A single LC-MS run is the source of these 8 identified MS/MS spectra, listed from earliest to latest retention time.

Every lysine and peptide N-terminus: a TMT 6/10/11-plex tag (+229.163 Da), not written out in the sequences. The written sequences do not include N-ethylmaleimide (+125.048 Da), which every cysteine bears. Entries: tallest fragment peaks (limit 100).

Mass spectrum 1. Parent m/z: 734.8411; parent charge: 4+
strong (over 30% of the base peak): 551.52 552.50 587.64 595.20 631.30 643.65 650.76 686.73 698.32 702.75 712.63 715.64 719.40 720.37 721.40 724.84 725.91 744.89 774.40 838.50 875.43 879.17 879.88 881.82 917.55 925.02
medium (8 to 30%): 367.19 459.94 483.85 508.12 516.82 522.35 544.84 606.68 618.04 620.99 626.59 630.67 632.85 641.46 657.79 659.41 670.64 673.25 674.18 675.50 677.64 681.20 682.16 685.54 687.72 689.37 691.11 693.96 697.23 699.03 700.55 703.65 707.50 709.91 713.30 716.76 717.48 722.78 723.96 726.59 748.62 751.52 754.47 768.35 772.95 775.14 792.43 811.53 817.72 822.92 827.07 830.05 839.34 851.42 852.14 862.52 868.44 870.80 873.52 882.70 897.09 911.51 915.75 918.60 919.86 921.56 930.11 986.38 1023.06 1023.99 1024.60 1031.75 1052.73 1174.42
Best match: WSDEQCASQVMQTGQQHPQTHR
Confidence: 99%
Explained intensity: 15%; Cleavages seen: 8 of 21
What each peak is: 659.41 [y11++], 724.84 [y12++], 774.40 [y13++], 838.50 [y14++], 881.82 [y15++], 917.55 [y16++], 875.43 [b5], 1174.42 [b7], 925.02 [b13++], 1031.75 [y17++ or y8]

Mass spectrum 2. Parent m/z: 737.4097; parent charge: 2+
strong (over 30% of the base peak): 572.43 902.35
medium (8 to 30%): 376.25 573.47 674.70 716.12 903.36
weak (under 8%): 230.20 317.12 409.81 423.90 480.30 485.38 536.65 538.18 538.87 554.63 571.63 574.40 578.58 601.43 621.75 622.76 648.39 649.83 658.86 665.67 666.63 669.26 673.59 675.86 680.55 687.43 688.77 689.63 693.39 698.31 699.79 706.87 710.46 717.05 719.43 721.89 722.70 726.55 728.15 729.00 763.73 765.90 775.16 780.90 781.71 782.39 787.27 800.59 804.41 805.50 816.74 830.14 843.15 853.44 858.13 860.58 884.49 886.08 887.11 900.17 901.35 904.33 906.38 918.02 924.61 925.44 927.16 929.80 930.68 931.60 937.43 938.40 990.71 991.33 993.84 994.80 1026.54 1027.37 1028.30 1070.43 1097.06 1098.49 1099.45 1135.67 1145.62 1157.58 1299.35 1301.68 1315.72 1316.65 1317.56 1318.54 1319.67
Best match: SCEIDPVK
Confidence: 99%
Explained intensity: 51%; Cleavages seen: 4 of 7
What each peak is: 376.25 [y1], 572.43 [y3], 687.43 [y4], 800.59 [y5], 787.27 [b4], 902.35 [b5], 1098.49 [b7], 573.47 [y3 M+1], 903.36 [b5 M+1], 1099.45 [b7 M+1]

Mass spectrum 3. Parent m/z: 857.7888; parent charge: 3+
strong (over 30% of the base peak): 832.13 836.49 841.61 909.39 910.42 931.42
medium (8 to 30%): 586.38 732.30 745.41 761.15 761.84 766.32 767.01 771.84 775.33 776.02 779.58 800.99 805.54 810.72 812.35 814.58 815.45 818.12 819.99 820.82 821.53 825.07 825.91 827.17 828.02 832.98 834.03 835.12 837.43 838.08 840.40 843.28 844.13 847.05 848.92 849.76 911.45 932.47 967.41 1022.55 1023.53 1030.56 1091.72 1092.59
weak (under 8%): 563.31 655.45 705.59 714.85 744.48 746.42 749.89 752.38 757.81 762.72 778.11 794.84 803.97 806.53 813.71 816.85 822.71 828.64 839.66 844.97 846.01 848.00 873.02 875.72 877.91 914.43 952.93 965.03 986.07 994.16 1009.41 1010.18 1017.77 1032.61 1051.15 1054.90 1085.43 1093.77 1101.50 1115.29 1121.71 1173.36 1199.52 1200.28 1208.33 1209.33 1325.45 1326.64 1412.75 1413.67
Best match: ISSEVWPPAESHLPPESQPVR
Confidence: 99%
Explained intensity: 34%; Cleavages seen: 7 of 20
What each peak is: 586.38 [y5], 812.35 [y7], 909.39 [y8], 1022.55 [y9], 820.82 [y15++], 745.41 [b5], 931.42 [b6], 1412.75 [b11], 775.33 [b12++], 832.13 [b13++], 746.42 [b5 M+1], 910.42 [y8 M+1], 932.47 [b6 M+1], 1413.67 [b11 M+1]

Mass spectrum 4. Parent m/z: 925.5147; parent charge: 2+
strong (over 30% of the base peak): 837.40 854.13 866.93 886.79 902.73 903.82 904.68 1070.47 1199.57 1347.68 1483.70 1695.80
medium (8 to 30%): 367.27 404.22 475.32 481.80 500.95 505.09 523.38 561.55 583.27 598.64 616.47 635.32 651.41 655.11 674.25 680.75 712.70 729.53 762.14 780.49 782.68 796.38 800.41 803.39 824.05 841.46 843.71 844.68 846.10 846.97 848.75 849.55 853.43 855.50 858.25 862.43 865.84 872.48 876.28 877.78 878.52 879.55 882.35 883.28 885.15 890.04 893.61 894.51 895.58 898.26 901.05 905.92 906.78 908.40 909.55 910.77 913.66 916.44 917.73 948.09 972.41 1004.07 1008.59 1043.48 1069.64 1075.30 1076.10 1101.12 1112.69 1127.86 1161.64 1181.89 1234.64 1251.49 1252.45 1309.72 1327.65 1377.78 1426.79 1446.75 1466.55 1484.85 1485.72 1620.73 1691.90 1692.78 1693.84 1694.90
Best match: HGVQECILLVTQR
Confidence: 99%
Explained intensity: 19%; Cleavages seen: 9 of 12
What each peak is: 404.22 [y3], 729.53 [y6], 1070.47 [y8], 1199.57 [y9], 1327.65 [y10], 1426.79 [y11], 1483.70 [y12], 367.27 [b1], 523.38 [b3], 651.41 [b4], 780.49 [b5], 1234.64 [b8], 1347.68 [b9], 1446.75 [b10], 916.44 [prec-H2O++], 1484.85 [y12 M+1]

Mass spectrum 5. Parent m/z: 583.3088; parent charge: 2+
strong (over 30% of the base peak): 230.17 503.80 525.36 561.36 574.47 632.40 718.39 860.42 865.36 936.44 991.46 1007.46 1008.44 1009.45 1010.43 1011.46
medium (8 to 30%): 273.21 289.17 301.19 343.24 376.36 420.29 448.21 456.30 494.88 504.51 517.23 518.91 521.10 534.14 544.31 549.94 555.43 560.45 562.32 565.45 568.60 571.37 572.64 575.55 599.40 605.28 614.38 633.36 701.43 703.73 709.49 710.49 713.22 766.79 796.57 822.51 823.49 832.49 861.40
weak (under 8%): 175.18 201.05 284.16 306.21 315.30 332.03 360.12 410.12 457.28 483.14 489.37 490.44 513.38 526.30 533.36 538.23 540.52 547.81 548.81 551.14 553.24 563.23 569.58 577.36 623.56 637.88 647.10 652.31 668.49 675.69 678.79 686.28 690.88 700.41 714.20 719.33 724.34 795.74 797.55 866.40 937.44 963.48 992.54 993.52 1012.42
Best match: AFLACMR
Confidence: 98%
Explained intensity: 39%; Cleavages seen: 6 of 6
What each peak is: 175.18 [y1], 306.21 [y2], 534.14 [y3], 605.28 [y4], 718.39 [y5], 865.36 [y6], 301.19 [b1], 448.21 [b2], 561.36 [b3], 632.40 [b4], 860.42 [b5], 991.46 [b6], 289.17 [y2-NH3], 614.38 [b4-H2O], 273.21 [a1], 420.29 [a2], 533.36 [a3], 832.49 [a5], 963.48 [a6], 574.47 [prec-H2O++], 562.32 [b3 M+1], 633.36 [b4 M+1], 719.33 [y5 M+1], 861.40 [b5 M+1], 866.40 [y6 M+1], 992.54 [b6 M+1]

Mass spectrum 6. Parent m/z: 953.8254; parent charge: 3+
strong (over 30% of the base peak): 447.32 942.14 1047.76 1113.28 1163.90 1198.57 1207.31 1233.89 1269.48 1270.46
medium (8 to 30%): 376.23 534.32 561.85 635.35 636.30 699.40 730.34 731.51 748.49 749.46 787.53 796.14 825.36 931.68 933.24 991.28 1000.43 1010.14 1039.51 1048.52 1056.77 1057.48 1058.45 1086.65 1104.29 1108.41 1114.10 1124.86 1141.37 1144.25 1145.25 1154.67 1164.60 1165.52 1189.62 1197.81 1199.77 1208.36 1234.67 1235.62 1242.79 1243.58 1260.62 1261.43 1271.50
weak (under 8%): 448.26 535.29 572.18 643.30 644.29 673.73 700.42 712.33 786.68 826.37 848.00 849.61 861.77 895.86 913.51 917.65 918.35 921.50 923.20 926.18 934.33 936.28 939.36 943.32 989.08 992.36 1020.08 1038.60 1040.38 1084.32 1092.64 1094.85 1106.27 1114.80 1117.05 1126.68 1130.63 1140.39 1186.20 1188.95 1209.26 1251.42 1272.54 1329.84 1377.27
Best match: FASYCLTEPGSGSDAASLLTSAK
Confidence: 99%
Explained intensity: 40%; Cleavages seen: 8 of 22
What each peak is: 376.23 [y1], 447.32 [y2], 534.32 [y3], 635.35 [y4], 748.49 [y5], 796.14 [y15++], 1039.51 [b6], 1269.48 [b8], 1000.43 [b17++], 1056.77 [b18++], 1113.28 [b19++], 1163.90 [b20++], 1207.31 [b21++], 1242.79 [b22++], 1047.76 [b18-H2O++], 636.30 [y4 M+1], 749.46 [y5 M+1], 1040.38 [b6 M+1], 1270.46 [b8 M+1]

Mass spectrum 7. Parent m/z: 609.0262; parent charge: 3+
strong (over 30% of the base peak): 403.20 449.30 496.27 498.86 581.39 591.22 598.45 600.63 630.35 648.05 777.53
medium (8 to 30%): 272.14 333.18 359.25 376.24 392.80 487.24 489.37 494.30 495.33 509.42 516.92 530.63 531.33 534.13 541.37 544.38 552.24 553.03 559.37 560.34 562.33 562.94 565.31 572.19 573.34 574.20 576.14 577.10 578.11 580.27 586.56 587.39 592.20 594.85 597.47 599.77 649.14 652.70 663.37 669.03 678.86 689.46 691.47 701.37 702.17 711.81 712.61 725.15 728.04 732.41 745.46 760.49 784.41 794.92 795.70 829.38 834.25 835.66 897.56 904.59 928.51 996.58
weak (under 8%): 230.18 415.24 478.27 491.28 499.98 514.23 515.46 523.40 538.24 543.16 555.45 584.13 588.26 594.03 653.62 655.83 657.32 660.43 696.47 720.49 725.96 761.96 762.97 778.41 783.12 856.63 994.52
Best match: QLAELLVQAVQMPR
Confidence: 90%
Explained intensity: 35%; Cleavages seen: 9 of 13
What each peak is: 272.14 [y2], 403.20 [y3], 531.33 [y4], 630.35 [y5], 701.37 [y6], 829.38 [y7], 415.24 [y7++], 928.51 [y8], 578.11 [y10++], 784.41 [b5], 897.56 [b6], 449.30 [b6++], 996.58 [b7], 498.86 [b7++], 562.94 [b8++], 598.45 [b9++], 648.05 [b10++], 777.53 [b12++]

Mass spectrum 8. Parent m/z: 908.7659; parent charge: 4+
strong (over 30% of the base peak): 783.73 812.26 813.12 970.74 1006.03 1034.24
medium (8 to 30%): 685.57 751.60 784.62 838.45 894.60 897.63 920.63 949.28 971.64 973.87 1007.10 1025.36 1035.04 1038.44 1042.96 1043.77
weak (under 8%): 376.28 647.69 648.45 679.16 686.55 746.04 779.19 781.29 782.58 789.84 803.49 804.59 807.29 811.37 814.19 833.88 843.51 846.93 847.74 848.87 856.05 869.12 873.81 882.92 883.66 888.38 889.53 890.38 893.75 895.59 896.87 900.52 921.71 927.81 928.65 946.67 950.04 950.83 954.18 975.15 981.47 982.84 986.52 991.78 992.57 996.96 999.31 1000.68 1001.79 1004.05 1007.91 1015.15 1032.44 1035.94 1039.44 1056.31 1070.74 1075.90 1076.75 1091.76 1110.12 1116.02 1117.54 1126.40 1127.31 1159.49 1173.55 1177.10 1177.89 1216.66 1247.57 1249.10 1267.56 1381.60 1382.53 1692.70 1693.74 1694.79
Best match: VVGYFVSGCDPTIM[Oxidation]GIGPVPAINGALKK
Confidence: 99%
Explained intensity: 38%; Cleavages seen: 11 of 27
What each peak is: 376.28 [y1], 685.57 [y9++], 812.26 [y12++], 970.74 [y15++], 894.60 [b6], 981.47 [b7], 1038.44 [b8], 1381.60 [b10], 1692.70 [b13], 920.63 [b14++], 949.28 [b15++], 1034.24 [b17++], 783.73 [y11++ or y19-H2O+++], 1025.36 [b17-H2O++ or b17-NH3++], 895.59 [b6 M+1], 1039.44 [b8 M+1], 1382.53 [b10 M+1]

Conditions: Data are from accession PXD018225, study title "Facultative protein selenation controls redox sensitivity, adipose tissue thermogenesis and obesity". This sample is of Mus musculus origin. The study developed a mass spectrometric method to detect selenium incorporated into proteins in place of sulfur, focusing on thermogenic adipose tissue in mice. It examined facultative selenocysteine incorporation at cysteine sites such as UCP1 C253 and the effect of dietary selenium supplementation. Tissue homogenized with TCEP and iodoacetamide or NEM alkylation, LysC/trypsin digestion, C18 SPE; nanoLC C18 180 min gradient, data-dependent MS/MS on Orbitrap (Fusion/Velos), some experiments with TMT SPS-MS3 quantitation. The digestion used trypsin. The instrument was LTQ Orbitrap Velos, and the fragmentation method was CID. Fragment tolerance: 0.5 m/z.